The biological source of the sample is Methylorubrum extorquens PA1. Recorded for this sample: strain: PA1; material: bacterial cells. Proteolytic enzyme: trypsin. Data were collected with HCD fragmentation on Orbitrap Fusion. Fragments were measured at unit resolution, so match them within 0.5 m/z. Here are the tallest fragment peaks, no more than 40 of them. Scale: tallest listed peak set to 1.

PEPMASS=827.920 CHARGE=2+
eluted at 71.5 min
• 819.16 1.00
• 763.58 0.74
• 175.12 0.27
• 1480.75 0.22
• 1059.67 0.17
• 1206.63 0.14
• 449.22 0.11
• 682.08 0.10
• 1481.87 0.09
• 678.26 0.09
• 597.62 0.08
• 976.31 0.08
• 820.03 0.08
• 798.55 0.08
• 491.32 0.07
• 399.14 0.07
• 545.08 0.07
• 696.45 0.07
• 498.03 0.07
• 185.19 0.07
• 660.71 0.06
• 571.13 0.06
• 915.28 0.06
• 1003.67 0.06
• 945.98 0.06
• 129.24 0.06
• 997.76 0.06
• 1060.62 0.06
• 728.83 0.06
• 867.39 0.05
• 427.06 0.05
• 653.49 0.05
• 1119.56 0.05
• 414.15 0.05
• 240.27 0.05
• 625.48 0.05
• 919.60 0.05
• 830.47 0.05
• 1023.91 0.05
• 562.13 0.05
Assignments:
y1: 175.12
b3: 449.22
y4-17: 491.32
y11^2: 682.08
y12^2: 763.58
parent-18^2: 819.16
y7-18: 830.47
y9: 1059.67
y9 iso1: 1060.62
a9: 1119.56
y10: 1206.63
b12: 1480.75
b12 iso1: 1481.87
Match: EYRFPNLQVFADR
Chance of being right: 0.90
Alternative assignments: none
PTMs: none
Molecular formula: C76H111N21O21
Matched intensity: 65%
Bonds covered: 5 of 12
Precursor neutral mass: 1653.825 Da